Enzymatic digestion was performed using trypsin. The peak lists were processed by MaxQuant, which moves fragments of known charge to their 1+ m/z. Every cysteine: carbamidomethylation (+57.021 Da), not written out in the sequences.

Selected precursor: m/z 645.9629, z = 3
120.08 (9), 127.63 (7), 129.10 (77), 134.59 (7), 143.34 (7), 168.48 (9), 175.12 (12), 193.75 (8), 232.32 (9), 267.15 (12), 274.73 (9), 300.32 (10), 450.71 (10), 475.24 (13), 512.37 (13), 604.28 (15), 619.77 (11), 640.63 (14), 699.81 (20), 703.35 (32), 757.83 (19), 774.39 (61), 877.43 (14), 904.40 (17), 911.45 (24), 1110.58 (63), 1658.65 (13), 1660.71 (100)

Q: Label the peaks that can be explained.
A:
175.12: y1+ +R
475.24: y3+ +HY
604.28: y4+ +E
703.35: y5+ +V
774.39: y6+ +A
911.45: y7+ +H
699.81: y13++
1660.71: y15+ +FD
904.40: y16++ +F
120.08: immonium F

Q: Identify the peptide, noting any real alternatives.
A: KFFDGSGGNDHAVEHYR
Certainty: confident, 99%
Other candidates: none

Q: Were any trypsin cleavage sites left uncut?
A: Missed cleavage count: 1; located after K1.

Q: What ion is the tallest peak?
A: The peak at m/z 1660.71 comes from y15+, that is, the last 15 residues (FDGSGGNDHAVEHYR), charge 1+.

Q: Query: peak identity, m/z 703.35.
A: The signal at m/z 703.35 is annotated y5+: the last 5 residues (VEHYR), charge 1+.